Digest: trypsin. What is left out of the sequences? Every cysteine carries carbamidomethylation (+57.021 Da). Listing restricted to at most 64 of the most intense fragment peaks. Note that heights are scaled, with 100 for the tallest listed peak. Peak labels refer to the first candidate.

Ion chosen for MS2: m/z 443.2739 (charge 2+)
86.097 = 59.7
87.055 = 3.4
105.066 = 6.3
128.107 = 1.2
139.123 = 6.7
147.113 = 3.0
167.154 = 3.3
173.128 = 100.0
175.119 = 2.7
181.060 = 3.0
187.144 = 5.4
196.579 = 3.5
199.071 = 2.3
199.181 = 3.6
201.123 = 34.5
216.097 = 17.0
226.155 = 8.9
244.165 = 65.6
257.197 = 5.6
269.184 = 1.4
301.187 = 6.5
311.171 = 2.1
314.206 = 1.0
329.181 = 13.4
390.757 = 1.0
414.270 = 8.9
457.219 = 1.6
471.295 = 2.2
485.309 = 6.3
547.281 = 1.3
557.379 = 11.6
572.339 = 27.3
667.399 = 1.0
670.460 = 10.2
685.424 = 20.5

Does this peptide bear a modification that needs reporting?
No, there is none to report.

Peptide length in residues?
Residue count: 9.

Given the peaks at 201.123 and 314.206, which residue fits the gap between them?
It works out to 113.083, which fits leucine or isoleucine (L/I) (residue mass 113.084).

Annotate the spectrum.
86.097 immonium L/I
147.113 y1
173.128 a2
201.123 b2
216.097 int. SAG
226.155 y2-18
244.165 y2
314.206 b3
329.181 int. ISAG
390.757 y8-18^2+
414.270 y4
485.309 y5
572.339 y6
685.424 y7

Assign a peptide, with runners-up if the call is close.
SLISAGIPK (firm)

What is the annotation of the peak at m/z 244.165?
Identity of m/z 244.165: y2 - the last 2 residues (PK), charge 1+.

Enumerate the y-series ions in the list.
y1, y2, y4, y5, y6 and y7.

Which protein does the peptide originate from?
Mannan endo-1,6-alpha-mannosidase (SMACR_01656, A0A8S8ZC70), residues 15 to 23.